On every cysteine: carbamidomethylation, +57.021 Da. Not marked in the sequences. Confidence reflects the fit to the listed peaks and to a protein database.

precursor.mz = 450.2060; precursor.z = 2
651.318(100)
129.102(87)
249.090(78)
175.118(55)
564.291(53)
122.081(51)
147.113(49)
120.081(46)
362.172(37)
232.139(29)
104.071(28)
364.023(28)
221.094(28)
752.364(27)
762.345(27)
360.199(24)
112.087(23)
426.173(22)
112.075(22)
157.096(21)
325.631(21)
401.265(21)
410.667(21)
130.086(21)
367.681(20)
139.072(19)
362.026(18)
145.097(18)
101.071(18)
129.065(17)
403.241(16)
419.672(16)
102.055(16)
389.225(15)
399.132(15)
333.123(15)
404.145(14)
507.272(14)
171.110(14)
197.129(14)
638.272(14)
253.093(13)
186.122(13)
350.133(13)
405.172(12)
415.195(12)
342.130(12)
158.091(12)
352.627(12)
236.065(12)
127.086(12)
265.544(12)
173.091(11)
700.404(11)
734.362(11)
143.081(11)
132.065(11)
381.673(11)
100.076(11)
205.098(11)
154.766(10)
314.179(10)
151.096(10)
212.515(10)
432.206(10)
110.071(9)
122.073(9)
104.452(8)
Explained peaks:
| m/z | ion |
|---|---|
| 175.118 | y1 +R |
| 232.139 | y2 +G |
| 360.199 | y3 +Q |
| 507.272 | y4 +F |
| 564.291 | y5 +G |
| 651.318 | y6 +S |
| 752.364 | y7 +T |
| 249.090 | b2 +M(ox)T |
| 158.091 | y1-NH3 |
| 734.362 | y7-H2O |
| 367.681 | y7-H2O++ |
| 221.094 | a2 |
| 101.071 | imm Q |
| 112.087 | imm R-NH3 |
| 120.081 | imm F |
Interpretation: M(ox)TSGFQGR [high, 99%]
Elemental formula: C36H58N12O13S
Theoretical neutral mass: 898.3967 Da
Precursor error: +0.8 ppm
Bond coverage: 7 of 7
Measured neutral mass: 898.397 Da
Residues whose order the peaks leave open: none

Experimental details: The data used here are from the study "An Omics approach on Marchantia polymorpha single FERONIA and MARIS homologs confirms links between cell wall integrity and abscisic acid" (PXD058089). Taxonomy: Marchantia polymorpha. The sample: run type: fraction series; material: thallus with rhizoids; pooled conditions: Tak-1, Tak-2, Mpfer-1, Mpmri-1; extract: strong cation exchange fractionation; fraction: SCX fraction 6. Protein digestion was performed with trypsin. Which instrument and fragmentation? Q Exactive Plus and HCD.